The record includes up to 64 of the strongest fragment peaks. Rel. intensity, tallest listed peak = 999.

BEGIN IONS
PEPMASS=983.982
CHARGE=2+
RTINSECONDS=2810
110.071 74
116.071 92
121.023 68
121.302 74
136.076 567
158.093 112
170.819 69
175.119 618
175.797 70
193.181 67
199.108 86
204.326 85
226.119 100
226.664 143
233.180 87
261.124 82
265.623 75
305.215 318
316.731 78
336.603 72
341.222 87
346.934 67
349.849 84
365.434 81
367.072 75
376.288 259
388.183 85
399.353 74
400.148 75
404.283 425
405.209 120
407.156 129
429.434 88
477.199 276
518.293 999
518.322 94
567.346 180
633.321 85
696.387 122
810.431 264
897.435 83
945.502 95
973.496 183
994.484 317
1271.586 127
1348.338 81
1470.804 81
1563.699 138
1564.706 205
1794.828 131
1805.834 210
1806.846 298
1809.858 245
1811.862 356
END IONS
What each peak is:
- imm. Y, 136.076
- y(1)-NH3, 158.093
- y(1), 175.119
- PT internal, 199.108
- YP internal, 261.124
- intact tag, 305.215
- a(1), 376.288
- y(3)-NH3, 388.183
- b(1), 404.283
- y(3), 405.209
- YEN internal, 407.156
- PTYD internal, 477.199
- y(4), 518.293
- b(2), 567.346
- y(5), 633.321
- b(3), 696.387
- b(4), 810.431
- y(7), 897.435
- a(5), 945.502
- b(5), 973.496
- y(8), 994.484
- y(10), 1271.586
- y(12), 1563.699
- y(12) iso1, 1564.706
Candidate peptides:
1. [TMTpro]-VYENYPTYDLTER (confidence 0.99)
Chemical formula: C83[13C]7H132N18[15N]2O29
Bonds covered: 10 of 12
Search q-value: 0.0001
Source protein: Protein DEK (DEK, P35659)
Precursor neutral mass: 1965.949 Da
Order not shown by the fragments: T7-Y8, T11-E12

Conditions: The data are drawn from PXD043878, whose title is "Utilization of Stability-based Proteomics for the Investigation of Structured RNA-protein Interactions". Species: Homo sapiens. Sample details: strain: LNCaP; material: nuclear lysate. Digestion enzyme: trypsin. Peptides were fragmented with HCD and the spectra were recorded on Orbitrap Exploris 480.